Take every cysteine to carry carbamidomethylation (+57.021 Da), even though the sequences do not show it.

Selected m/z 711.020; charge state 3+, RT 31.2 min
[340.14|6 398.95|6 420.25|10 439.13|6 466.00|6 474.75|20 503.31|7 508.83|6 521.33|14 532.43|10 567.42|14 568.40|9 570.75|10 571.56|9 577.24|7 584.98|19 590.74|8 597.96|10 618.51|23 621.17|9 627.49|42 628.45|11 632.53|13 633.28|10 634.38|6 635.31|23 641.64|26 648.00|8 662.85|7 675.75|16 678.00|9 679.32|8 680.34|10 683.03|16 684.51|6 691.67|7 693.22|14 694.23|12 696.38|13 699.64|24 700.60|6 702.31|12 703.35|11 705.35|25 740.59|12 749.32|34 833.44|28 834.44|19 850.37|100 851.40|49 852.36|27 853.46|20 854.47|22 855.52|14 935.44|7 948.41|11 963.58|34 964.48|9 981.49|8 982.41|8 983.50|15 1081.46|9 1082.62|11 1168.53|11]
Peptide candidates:
#1 SGAFRADKDGYITNNTGTSR | 0.99
Chemical formula: C88H139N29O33; Calculated mass: 2130.0090 Da; Share of listed intensity explained: 43%; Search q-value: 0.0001; Order not shown by the fragments: S1-D7, G10-Y11, G17-T18, S19-R20
Matched peaks: 850.37 is y8, 851.40 is y8+i, 749.32 is y7, 963.58 is y9, 833.44 is b8, 705.35 is b7, 635.31 is y6, 474.75 is b9^2, 834.44 is b8+i, 584.98 is b11^2, 683.03 is b13-H2O^2, 521.33 is y5, 948.41 is b9, 1168.53 is b11, 420.25 is y4, 964.48 is y9+i, 935.44 is b18^2

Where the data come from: Label-free quantitative proteomics of the free-living diazotroph Azotobacter chroococcum grown under nitrogen-fixing (diazotrophic) and/or phosphorus-mobilizing conditions. Cells were sampled at matched growth and consumption rates to compare proteome changes between conditions. The dataset was later reanalysed to test how statistical methods affect functional enrichment. The sample: organism: Azotobacter chroococcum; strain: NCIMB 8003; material: cells. Proteolysis: trypsin. These are CID spectra acquired on Orbitrap Fusion. Fragment masses are of low resolution, good to about 0.5 m/z.